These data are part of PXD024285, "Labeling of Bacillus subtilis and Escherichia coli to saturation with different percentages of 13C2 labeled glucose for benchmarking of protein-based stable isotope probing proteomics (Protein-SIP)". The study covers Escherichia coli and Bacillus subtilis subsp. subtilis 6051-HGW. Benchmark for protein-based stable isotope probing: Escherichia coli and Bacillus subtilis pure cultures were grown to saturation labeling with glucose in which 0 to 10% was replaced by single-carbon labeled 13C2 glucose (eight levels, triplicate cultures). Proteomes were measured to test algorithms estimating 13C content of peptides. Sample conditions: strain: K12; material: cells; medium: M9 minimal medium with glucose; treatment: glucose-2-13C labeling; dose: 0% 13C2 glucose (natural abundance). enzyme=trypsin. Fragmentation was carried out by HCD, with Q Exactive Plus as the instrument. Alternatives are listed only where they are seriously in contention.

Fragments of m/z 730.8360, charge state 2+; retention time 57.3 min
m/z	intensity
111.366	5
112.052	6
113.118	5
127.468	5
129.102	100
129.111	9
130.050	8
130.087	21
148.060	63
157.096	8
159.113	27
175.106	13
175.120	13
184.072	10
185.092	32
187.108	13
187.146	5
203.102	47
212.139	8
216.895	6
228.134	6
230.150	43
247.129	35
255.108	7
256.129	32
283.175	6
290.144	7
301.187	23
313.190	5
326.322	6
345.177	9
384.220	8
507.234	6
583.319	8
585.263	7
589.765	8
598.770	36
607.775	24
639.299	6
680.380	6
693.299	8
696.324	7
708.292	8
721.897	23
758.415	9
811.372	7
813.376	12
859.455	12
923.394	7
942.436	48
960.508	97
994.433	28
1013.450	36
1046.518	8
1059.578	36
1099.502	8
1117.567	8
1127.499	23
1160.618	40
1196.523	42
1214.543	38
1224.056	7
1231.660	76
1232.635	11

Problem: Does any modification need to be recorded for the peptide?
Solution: None.

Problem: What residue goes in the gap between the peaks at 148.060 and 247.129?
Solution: gap=99.069; residue=valine (V); residue mass=99.068

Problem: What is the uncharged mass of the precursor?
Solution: From (m/z − 1.00728) × 2 we get 1459.657 Da.

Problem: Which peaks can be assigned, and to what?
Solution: y1 (148.060), y2 (247.129), b2 (203.102), b4 (345.177), b9 (942.436), b10²⁺ (507.234), b11 (1127.499), b12 (1214.543), b12²⁺ (607.775), y1-H2O (130.050), y11-H2O²⁺ (585.263), b2-H2O (185.092), b3-H2O (256.129), b12-H2O (1196.523), b12-H2O²⁺ (598.770), a2 (175.106)

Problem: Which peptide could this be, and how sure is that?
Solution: TTAAMTHVEANSVE (99%)
Probably mixed in: TKATVTTDNVAALR [z=2] - y1 (175.120), b2 (230.150), b3 (301.187), y7 (758.415), y9 (960.508), y10 (1059.578), y11 (1160.618), y12 (1231.660)